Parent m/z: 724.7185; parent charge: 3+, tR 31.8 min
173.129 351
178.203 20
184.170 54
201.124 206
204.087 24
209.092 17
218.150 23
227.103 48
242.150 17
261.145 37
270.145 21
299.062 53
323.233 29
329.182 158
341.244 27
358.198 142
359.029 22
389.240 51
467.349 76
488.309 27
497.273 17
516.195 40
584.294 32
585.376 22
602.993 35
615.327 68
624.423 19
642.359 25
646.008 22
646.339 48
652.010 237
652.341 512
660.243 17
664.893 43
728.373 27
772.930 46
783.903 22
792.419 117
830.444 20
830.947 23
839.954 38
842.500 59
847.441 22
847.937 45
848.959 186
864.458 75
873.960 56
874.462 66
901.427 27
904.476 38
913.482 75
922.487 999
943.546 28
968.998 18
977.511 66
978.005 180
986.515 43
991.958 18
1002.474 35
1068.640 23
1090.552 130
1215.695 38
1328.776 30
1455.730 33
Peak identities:
173.129 → a2
201.124 → b2
242.150 → internal IQ
261.145 → y2
329.182 → b3
389.240 → y3
488.309 → y4
516.195 → internal PSDTD
615.327 → y17^3
664.893 → y12^2
772.930 → y14^2
830.444 → y15^2
830.947 → y15^2 isotope
842.500 → y7
873.960 → y16^2
874.462 → y16^2 isotope
913.482 → y17-H2O^2
922.487 → y17^2
943.546 → y8
977.511 → y18-H2O^2
978.005 → y18-NH3^2
986.515 → y18^2
1215.695 → y11
1328.776 → y12
Possible identities:
1) SIQPSDTDLGSKTPKEVKIE, probability 0.99
Elemental formula: C93H158N24O35
Mass error: +0.7 ppm
Intensity explained: 53%
Backbone bonds with an ion: 12 of 19
Observed mass: 2171.134 Da

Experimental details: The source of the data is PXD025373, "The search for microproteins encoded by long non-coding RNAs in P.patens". The sample under study is from Physcomitrium patens. Conditions of this sample: material: gametophore; extract: endogenous peptides. The peptides under study were measured in the absence of a protease digestion step. The measurements used Q Exactive HF as the mass spectrometer and HCD for fragmentation.